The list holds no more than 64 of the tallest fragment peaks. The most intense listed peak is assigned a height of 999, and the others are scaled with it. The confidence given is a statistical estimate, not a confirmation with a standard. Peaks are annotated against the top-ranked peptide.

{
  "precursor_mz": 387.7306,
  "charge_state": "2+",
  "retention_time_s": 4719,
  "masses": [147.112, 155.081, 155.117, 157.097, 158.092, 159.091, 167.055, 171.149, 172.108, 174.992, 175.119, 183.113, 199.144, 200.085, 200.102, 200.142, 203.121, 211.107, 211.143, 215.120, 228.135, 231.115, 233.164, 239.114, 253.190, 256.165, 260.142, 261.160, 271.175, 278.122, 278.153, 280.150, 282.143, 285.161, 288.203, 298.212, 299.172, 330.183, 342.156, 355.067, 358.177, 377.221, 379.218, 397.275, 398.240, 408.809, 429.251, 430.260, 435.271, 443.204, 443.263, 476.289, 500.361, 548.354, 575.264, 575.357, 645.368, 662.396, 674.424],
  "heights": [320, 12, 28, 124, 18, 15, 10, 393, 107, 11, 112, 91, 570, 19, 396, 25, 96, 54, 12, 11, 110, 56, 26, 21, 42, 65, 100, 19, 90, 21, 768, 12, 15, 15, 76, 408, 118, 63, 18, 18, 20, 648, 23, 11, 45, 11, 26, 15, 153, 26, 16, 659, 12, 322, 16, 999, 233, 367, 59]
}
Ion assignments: 575.357 -> y5 | 278.153 -> y2 | 476.289 -> y4 | 377.221 -> y3 | 199.144 -> VV internal | 298.212 -> VVV internal | 200.102 -> b2 | 171.149 -> VV-CO internal | 147.112 -> y1 | 299.172 -> b3 | 172.108 -> a2 | 260.142 -> y2-H2O | 203.121 -> VM-CO internal | 271.175 -> a3 | 330.183 -> VVM internal | 674.424 -> y6 | 231.115 -> VM internal | 398.240 -> b4 | 429.251 -> VVVM internal | 379.218 -> parent-NH3^2
Rank 1: (carb)-GVVVVMK
Match probability: 85%
Other candidates: something else 15%
Matched intensity: 73% | Bonds covered: 6 of 6 | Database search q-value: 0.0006 | Measured neutral mass: 773.447 Da | Order not fixed by the main ion series: none

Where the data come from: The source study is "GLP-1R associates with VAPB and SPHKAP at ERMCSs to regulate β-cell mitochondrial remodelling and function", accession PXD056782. This sample is of Rattus norvegicus origin. Proteins were digested with trypsin. Instrument: Q Exactive; fragmentation: HCD.